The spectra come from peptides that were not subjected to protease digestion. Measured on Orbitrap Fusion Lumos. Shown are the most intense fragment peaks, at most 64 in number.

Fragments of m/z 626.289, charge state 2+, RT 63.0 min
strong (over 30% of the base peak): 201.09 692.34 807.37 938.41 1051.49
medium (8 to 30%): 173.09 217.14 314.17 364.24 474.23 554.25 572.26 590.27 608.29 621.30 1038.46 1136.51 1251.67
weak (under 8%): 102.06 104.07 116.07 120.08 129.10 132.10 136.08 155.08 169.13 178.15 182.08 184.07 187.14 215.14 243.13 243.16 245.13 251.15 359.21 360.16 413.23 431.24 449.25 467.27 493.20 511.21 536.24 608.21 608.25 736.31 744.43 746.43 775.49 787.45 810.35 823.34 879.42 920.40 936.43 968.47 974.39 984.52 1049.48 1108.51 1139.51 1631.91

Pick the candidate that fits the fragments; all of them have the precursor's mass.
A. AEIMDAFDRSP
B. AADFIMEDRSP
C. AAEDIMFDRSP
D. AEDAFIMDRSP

A
b and y ions matched in the spectrum: 12 for A, 5 for B, 6 for C and 7 for D.

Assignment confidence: 0.99
Fragment annotation: 102.06 imm(E), 116.07 y1, 120.08 imm(F), 173.09 a2, 201.09 b2, 215.14 int(EI-CO), 217.14 int(IM-CO), 243.13 int(EI), 245.13 int(IM), 314.17 b3, 359.21 y3, 360.16 int(IMD), 474.23 y4, 621.30 y5, 692.34 y6, 807.37 y7, 920.40 y8-H2O, 938.41 y8, 1049.48 b9, 1051.49 y9, 1108.51 a10, 1136.51 b10